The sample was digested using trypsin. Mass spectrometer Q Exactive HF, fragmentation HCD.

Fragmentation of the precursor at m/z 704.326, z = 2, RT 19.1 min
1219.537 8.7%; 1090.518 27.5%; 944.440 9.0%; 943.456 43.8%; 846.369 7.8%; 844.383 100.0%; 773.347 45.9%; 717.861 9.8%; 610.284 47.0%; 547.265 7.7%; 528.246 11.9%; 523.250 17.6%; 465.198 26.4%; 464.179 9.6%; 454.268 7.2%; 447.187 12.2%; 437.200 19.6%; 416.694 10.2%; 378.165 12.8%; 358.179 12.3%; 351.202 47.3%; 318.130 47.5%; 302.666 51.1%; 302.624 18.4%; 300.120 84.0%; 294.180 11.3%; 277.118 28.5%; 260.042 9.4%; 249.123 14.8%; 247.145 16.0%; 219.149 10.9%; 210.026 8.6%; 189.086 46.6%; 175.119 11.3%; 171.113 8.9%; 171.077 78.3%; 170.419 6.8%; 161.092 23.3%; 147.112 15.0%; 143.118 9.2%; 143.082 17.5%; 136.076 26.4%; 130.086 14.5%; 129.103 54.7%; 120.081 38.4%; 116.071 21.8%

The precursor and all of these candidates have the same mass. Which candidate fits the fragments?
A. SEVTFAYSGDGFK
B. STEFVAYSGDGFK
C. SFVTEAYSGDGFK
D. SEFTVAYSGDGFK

Candidate B, STEFVAYSGDGFK. Matches among the b and y ions: 7 for A, 12 for B, 7 for C and 9 for D.

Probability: 0.99
Annotation: 120.08 (imm(F)), 129.10 (y(1)-H2O), 130.09 (y(1)-NH3), 136.08 (imm(Y)), 143.12 (int VA-CO), 147.11 (y(1)), 161.09 (a(2)), 171.08 (b(2)-H2O), 171.11 (int VA), 189.09 (b(2)), 219.15 (int FV-CO), 247.15 (int FV), 249.12 (int EF-CO), 277.12 (int EF), 294.18 (y(2)), 300.12 (b(3)-H2O), 318.13 (b(3)), 351.20 (y(3)), 378.17 (int TEF), 437.20 (a(4)), 447.19 (b(4)-H2O), 465.20 (b(4)), 523.25 (y(5)), 610.28 (y(6)), 773.35 (y(7)), 844.38 (y(8)), 943.46 (y(9)), 1090.52 (y(10))